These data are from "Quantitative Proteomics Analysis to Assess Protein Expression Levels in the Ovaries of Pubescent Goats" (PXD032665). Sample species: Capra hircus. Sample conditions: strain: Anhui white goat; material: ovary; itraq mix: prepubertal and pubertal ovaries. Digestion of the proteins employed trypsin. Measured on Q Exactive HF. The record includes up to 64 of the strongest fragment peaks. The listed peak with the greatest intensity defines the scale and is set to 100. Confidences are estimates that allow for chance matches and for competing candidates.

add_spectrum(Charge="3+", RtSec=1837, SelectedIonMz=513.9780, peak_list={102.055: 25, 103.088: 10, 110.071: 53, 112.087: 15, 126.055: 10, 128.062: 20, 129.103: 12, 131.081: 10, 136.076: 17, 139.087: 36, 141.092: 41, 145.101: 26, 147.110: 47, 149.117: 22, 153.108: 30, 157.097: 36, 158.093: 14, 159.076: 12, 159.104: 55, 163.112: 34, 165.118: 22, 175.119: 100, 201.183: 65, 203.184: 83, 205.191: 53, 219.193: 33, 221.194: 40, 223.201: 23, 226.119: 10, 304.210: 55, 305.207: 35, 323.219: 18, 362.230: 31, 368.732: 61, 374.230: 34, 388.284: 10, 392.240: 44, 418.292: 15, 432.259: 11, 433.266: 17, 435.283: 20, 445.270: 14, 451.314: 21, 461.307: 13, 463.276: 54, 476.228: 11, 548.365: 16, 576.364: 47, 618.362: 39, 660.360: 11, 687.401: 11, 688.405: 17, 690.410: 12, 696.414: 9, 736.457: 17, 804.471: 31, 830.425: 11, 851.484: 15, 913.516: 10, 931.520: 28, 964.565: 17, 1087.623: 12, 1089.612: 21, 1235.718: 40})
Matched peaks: 175.119 (y1), 304.210 (y2^2+), 736.457 (y3), 368.732 (y3^2+), 851.484 (y4), 964.565 (y5), 392.240 (b1), 463.276 (b2), 576.364 (b3), 804.471 (b5), 158.093 (y1-NH3), 445.270 (b2-H2O), 435.283 (a2), 548.365 (a3), 102.055 (immonium E), 112.087 (immonium R-NH3)
Rank 1: [iTRAQ8plex]-SALLDEK[iTRAQ8plex]R (prob. 50%); or [iTRAQ8plex]-SAILDEK[iTRAQ8plex]R (prob. 50%)
Measured neutral mass: 1538.912 Da